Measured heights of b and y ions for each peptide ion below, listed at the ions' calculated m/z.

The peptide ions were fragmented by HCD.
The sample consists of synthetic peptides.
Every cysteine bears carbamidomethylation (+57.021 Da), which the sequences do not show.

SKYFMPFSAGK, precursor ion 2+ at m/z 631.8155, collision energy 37
147.113/90 "y1"
204.134/180 "y2"
216.134/430 "b2"
275.171/180 "y3"
362.203/410 "y4"
379.198/230 "b3"
509.272/100 "y5"
526.266/40 "b4"
606.325/1000 "y6"
657.307/30 "b5"
737.365/230 "y7"
884.433/140 "y8"
1047.497/120 "y9"

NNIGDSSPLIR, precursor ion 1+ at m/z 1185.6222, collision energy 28
175.119/210 "y1"
229.093/20 "b2"
288.203/20 "y2"
342.177/20 "b3"
498.340/90 "y4"
514.226/10 "b5"
585.372/40 "y5"
672.404/1000 "y6"
688.290/30 "b7"
787.431/20 "y7"
844.452/20 "y8"
898.427/30 "b9"
957.536/30 "y9"
1011.511/30 "b10"
1071.579/10 "y10"

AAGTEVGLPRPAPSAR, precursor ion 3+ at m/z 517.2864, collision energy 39
143.081/270 "b2"
175.119/320 "y1"
200.103/70 "b3"
246.156/10 "y2"
299.669/20 "y6(2+)"
301.151/20 "b4"
426.246/220 "y8(2+)"
430.241/60 "y4"
482.788/60 "y9(2+)"
501.278/20 "y5"
511.299/690 "y10(2+)"
560.833/830 "y11(2+)"
598.331/330 "y6"
625.354/440 "y12(2+)"
675.878/180 "y13(2+)"
704.389/1000 "y14(2+)"
739.907/170 "y15(2+)"
851.485/20 "y8"
964.569/10 "y9"

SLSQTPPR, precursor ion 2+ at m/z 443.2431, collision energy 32
175.119/90 "y1"
201.123/270 "b2"
272.172/60 "y2"
288.155/30 "b3"
369.224/430 "y3"
470.272/430 "y4"
598.331/160 "y5"
685.363/1000 "y6"

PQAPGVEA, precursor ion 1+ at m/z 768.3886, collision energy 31
219.098/30 "y2"
226.119/300 "b2"
297.156/350 "b3"
318.166/40 "y3"
451.230/40 "b5"
472.240/1000 "y5"
543.277/280 "y6"
550.298/110 "b6"
679.341/50 "b7"

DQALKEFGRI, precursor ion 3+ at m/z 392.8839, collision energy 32
132.102/30 "y1"
244.093/250 "b2"
246.650/70 "y4(2+)"
288.203/30 "y2"
311.171/20 "y5(2+)"
315.130/80 "b3"
345.224/580 "y3"
375.219/540 "y6(2+)"
431.761/150 "y7(2+)"
467.279/180 "y8(2+)"
492.293/700 "y4"
621.336/1000 "y5"
685.352/10 "b6"
749.430/420 "y6"
862.515/20 "y7"

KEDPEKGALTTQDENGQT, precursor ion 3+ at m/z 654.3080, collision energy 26
120.066/860 "y1"
248.124/160 "y2"
258.145/90 "b2"
300.137/110 "b5(2+)"
373.172/740 "b3"
428.214/140 "b8(2+)"
484.756/400 "b9(2+)"
535.280/390 "b10(2+)"
585.804/280 "b11(2+)"
599.267/250 "b5"
649.833/590 "b12(2+)"
707.346/990 "b13(2+)"
771.868/1000 "b14(2+)"
828.889/900 "b15(2+)"
855.421/130 "b8"
857.400/820 "b16(2+)"
921.429/710 "b17(2+)"
968.505/140 "b9"
1069.552/110 "b10"